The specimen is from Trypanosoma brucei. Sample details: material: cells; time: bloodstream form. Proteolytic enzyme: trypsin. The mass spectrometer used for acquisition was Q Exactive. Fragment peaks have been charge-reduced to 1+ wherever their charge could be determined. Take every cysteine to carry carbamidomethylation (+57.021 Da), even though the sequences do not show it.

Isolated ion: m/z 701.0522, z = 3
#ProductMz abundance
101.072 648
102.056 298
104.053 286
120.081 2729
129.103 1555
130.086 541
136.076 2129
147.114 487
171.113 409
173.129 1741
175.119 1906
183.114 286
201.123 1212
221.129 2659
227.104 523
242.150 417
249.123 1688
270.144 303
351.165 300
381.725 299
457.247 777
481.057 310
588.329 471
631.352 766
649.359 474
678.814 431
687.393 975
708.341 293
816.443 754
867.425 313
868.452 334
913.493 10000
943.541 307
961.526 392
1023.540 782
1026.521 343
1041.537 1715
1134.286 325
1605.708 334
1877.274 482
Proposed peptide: TFISSLIQAVQPEVVQWR
Confidence in the match: 0.99
Also possible: none close
Mods: none | Elemental formula: C97H153N25O27 | Theoretical neutral mass: 2100.1368 Da | Mass error: -1.0 ppm | Share of listed intensity explained: 78% | Bonds covered: 9 of 17 | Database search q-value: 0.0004 | Protein match: Aminoacylase, putative (TB927.1.3000, Q4GYS3) | Location: 2-19 | Observed mass: 2100.135 Da | Residues the ladder does not order: T1-F2, I3-L6, I7-A9, V15-W17
Annotation:
913.493	y7
120.081	Imm-F
221.129	a2
175.119	y1
173.129	int IS-28
1041.537	y8
249.123	b2
201.123	int IS
687.393	y5
1023.540	y8-18
457.247	y7^2
631.352	b6-18
816.443	y6
101.072	Imm-Q
227.104	int PE
649.359	b6
588.329	y4
242.150	int IQ
171.113	int AV
961.526	b9
943.541	b9-18
102.056	Imm-E
183.114	int IS-18